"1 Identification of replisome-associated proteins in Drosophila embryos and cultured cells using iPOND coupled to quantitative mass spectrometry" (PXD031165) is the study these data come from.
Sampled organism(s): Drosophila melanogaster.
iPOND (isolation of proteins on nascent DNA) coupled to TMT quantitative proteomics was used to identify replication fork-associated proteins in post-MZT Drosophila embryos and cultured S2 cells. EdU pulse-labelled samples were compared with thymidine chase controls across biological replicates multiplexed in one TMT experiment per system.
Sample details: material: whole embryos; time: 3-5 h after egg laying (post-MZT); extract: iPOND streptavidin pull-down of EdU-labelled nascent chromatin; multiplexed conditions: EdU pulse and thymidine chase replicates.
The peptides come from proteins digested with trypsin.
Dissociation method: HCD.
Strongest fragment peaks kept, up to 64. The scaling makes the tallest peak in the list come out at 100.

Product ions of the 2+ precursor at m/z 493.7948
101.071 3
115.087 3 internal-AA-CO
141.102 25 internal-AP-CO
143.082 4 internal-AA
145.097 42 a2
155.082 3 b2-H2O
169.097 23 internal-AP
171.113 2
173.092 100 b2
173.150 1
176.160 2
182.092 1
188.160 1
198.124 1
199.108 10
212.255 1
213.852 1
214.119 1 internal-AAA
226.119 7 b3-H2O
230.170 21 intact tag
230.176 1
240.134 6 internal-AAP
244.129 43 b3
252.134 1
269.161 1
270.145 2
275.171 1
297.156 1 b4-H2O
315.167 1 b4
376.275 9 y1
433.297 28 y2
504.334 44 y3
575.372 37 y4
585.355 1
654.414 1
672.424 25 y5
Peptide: TAAAPAAGK[+229.1629] - 99%
PTMs: a TMT 6/10/11-plex tag on K9
Intensity explained: 93%
Bonds covered: 7 of 8
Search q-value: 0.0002
Order taken from the database: T1-A2